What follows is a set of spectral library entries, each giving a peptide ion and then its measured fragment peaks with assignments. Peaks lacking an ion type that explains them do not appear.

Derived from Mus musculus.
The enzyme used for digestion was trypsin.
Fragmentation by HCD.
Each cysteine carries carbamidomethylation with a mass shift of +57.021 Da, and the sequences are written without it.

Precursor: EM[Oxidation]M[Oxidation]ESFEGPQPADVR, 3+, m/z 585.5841
839.438 / 82 y8
782.415 / 96 y7
685.365 / 58 y6
668.337 / 86 y6-NH3
640.196 / 44 b5
622.186 / 86 b5-H2O
557.305 / 999 y5
535.154 / 73 b4-H2O
460.252 / 41 y4
406.110 / 140 b3-H2O
391.712 / 54 y7++
284.124 / 48 int EGP
283.140 / 83 int GPQ
279.156 / 97 y5++
277.086 / 141 b2
274.187 / 650 y2
259.075 / 54 b2-H2O
226.119 / 274 int PQ
187.072 / 50 int EG
175.119 / 153 y1
155.082 / 125 int GP
127.087 / 95 int GP-CO
120.081 / 306 imm(F)
102.056 / 119 a1
101.072 / 141 imm(Q)
Confidence in the match: 99%

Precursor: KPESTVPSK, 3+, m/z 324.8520
642.345 / 33 b6
543.278 / 856 b5
525.267 / 406 b5-H2O
415.183 / 102 int PEST
331.198 / 999 y3
327.203 / 37 a3
314.135 / 34 int PES
313.188 / 85 y3-H2O
234.145 / 567 y2
227.103 / 63 int PE
226.155 / 134 b2
216.135 / 132 y2-H2O
185.093 / 137 int PS
166.103 / 375 y3++
157.097 / 138 y3-H2O++
147.113 / 421 y1
130.087 / 239 y1-NH3
129.103 / 420 y1-H2O
Confidence in the match: 98%

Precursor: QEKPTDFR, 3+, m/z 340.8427
635.315 / 327 y5
538.262 / 106 y4
520.251 / 43 y4-H2O
466.230 / 73 b4-NH3
437.214 / 236 y3
369.177 / 70 b3-NH3
368.193 / 52 b3-H2O
334.838 / 161 parent-H2O+++
322.187 / 999 y2
318.161 / 45 y5++
305.161 / 58 y2-NH3
240.098 / 67 b2-H2O
175.119 / 281 y1
158.093 / 59 y1-NH3
120.081 / 139 imm(F)
Confidence in the match: 99%

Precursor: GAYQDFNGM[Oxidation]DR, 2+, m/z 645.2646
998.401 / 117 y8
981.374 / 103 y8-NH3
934.402 / 114 y8-CH4SO
870.342 / 361 y7
806.344 / 311 y7-CH4SO
755.315 / 194 y6
691.316 / 143 y6-CH4SO
608.246 / 136 y5
544.247 / 70 y5-CH4SO
494.203 / 112 y4
490.698 / 74 y8-H2O++
430.205 / 75 y4-CH4SO
407.156 / 79 int YQD
292.129 / 255 b3
244.093 / 57 int QD
175.119 / 150 y1
136.076 / 999 imm(Y)
120.081 / 68 imm(F)
101.072 / 86 a2
Confidence in the match: 99%

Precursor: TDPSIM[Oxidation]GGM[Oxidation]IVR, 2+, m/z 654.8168
1093.558 / 73 y10 isotope
1092.555 / 68 y10
1028.557 / 160 y10-CH4SO
995.503 / 154 y9
931.504 / 157 y9-CH4SO
908.470 / 122 y8
844.471 / 138 y8-CH4SO
795.386 / 395 y7
731.387 / 368 y7-CH4SO
648.351 / 331 y6
584.353 / 145 y6-CH4SO
546.781 / 999 y10++
514.782 / 487 y10-CH4SO++
454.739 / 72 y8++
445.212 / 94 int PSIM[Oxidation]
383.156 / 91 b4-H2O
298.176 / 81 int PSI
280.166 / 132 int PSI-H2O
217.082 / 153 b2
189.087 / 91 a2
175.119 / 295 y1
Confidence in the match: 99%